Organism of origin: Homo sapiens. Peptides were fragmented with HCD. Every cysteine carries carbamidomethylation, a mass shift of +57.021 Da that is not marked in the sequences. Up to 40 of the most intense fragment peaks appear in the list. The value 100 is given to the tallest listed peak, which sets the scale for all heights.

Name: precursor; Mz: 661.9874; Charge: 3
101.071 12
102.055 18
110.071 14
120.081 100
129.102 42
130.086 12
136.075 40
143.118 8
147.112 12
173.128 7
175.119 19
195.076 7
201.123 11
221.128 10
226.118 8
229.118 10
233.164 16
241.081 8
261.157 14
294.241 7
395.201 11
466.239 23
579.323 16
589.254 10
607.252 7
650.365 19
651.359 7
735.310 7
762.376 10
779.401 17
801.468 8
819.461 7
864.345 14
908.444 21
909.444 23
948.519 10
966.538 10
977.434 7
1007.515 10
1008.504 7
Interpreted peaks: 175.119 y1+, 395.201 y3+, 466.239 y4+, 579.323 y5+, 650.365 y6+, 779.401 y7+, 908.444 y8+, 1007.515 y9+, 607.252 b5+, 735.310 b6+, 864.345 b7+, 977.434 b8+, 762.376 y7-NH3+, 101.071 a1+, 102.055 immonium E, 136.075 immonium Y, 909.444 y8+ iso1
Peptide: QM[+15.9949]PAYQELVEEAIAYGR
How sure: confident
Theoretical neutral mass: 1982.9408 Da
Matched intensity: 45%
From protein: Transaldolase (TALDO1, P37837)
Measured neutral mass: 1982.940 Da
Residues whose order the peaks leave open: Q1-Y5, Y15-G16